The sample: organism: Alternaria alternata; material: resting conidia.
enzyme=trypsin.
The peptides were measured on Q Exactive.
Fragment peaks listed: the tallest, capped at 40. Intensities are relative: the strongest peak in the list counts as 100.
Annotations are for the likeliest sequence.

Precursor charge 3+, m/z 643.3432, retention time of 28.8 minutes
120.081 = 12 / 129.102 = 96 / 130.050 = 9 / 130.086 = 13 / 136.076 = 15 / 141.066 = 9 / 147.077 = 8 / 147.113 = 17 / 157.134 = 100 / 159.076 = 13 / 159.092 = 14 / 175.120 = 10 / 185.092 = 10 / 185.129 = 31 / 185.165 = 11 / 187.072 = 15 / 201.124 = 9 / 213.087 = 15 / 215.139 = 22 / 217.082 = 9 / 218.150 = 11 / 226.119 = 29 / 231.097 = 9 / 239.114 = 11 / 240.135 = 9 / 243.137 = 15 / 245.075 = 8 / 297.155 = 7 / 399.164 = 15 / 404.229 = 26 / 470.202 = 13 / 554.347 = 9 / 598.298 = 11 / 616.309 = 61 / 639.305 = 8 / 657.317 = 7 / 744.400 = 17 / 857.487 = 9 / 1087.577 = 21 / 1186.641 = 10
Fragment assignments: 129.102 = y1-H2O, 130.086 = y1-NH3, 147.113 = y1, 157.134 = a2, 159.076 = int DA-CO, 159.092 = imm(W), 185.092 = int PD-CO, 185.129 = b2, 187.072 = int DA, 201.124 = y2-NH3, 213.087 = int PD, 217.082 = int ED-CO, 218.150 = y2, 231.097 = int TE, 245.075 = int ED, 399.164 = int PDW, 404.229 = y3, 470.202 = int PDWA, 598.298 = y5-H2O, 616.309 = y5, 744.400 = y6, 857.487 = y7, 1087.577 = y9, 1186.641 = y10
Putative peptide: ALEDANKVTEIKPDWAK
Chance of being right: 0.99
Mods: none
Formula: C86H138N22O28
Calculated mass: 1927.0051 Da
Precursor mass error: +1.4 ppm
Explained intensity: 74%
Order not fixed by the main ion series: A1-L2, E3-K7, T9-E10, P13-D14